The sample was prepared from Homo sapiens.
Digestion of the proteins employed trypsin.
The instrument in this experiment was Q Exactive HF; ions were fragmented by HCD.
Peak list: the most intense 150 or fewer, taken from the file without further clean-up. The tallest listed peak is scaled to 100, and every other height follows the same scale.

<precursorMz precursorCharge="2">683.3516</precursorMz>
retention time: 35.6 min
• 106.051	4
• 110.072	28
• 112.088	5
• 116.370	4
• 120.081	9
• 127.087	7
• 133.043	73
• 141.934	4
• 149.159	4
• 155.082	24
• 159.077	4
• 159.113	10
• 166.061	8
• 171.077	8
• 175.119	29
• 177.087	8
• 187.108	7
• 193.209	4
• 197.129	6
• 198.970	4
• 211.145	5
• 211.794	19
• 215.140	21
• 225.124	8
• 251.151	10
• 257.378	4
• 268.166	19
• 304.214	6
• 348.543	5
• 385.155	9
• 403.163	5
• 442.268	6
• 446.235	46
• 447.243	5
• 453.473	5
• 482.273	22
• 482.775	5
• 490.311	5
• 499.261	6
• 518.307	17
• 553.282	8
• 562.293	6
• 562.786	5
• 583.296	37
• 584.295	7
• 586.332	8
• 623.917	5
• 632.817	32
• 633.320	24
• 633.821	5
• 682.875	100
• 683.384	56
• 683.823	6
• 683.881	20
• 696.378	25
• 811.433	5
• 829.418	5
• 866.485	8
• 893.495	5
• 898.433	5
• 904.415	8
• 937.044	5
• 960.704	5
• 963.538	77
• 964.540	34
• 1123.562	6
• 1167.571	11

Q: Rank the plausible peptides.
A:
1. ELC[+57.0215]PGLLHPSSR (0.99)

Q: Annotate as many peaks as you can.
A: 110.072 = H immonium | 112.088 = R-NH3 immonium | 127.087 = internal PG-CO | 133.043 = C(cam) immonium | 155.082 = internal PG | 175.119 = y1 | 215.140 = a2 | 225.124 = b2-H2O | 251.151 = internal LH | 268.166 = internal PGL | 385.155 = b3-H2O | 403.163 = b3 | 446.235 = y4 | 447.243 = y4+i | 482.273 = y9^2 | 482.775 = y9^2+i | 518.307 = internal PGLLH | 553.282 = y10-H2O^2 | 562.293 = y10^2 | 583.296 = y5 | 584.295 = y5+i | 696.378 = y6 | 866.485 = y8 | 963.538 = y9 | 964.540 = y9+i | 1123.562 = y10

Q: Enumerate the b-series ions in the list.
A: b3.